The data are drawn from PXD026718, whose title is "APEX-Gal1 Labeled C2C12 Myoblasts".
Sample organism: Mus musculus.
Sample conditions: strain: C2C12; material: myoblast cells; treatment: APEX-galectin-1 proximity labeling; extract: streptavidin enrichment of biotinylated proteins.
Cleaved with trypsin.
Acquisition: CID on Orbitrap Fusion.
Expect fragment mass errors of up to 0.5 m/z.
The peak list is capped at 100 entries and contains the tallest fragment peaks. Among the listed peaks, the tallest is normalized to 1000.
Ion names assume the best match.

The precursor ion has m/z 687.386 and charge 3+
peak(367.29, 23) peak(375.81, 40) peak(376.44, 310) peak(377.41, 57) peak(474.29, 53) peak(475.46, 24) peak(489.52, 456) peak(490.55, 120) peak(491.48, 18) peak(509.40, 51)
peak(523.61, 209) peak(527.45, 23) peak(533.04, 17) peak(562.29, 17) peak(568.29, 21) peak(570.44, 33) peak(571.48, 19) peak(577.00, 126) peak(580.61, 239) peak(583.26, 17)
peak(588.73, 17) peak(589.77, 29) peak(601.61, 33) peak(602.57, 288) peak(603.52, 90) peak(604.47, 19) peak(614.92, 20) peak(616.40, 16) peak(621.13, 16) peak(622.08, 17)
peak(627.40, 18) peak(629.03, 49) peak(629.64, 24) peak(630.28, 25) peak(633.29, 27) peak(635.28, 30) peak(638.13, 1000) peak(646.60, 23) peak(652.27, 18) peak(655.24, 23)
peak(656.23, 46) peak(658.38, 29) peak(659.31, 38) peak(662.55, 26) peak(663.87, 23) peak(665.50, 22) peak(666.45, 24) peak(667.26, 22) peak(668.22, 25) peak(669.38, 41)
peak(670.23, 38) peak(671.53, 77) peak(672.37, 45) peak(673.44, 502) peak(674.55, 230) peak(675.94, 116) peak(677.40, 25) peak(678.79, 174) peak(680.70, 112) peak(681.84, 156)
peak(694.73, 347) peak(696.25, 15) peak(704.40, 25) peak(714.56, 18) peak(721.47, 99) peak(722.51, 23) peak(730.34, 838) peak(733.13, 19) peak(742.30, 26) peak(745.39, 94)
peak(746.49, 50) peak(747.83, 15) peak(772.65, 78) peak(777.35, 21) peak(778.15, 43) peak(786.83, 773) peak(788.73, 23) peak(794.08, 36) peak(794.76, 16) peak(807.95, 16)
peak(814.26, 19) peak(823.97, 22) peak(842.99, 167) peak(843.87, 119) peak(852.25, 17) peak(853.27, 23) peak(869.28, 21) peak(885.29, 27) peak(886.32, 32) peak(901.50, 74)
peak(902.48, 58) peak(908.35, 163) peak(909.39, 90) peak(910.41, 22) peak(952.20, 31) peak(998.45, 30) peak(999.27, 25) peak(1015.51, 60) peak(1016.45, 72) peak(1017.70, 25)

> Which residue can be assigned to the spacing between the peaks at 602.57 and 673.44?
Here the gap is 70.87, a match for alanine (A) with its residue mass of 71.04.

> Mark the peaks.
y1 +K[TMT6plex] = 376.44, y2 +L = 489.52, y3 +L = 602.57, y4 +A = 673.44, y8++ = 577.00, b2 +[TMT6plex]-ED = 474.29, b5 +SLA = 745.39, b6 +Y = 908.35, b7++ +H = 523.61, b8++ +N = 580.61, b9++ +D = 638.13, b11++ +IA = 730.34, y5 or b12++ = 786.83, precursor-H2O+++ = 681.84, y1 13C = 377.41, y2 13C = 490.55, y3 13C = 603.52, b5 13C = 746.49, b6 13C = 909.39

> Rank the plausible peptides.
[TMT6plex]-EDSLAYHNDIALLK[TMT6plex] (0.99)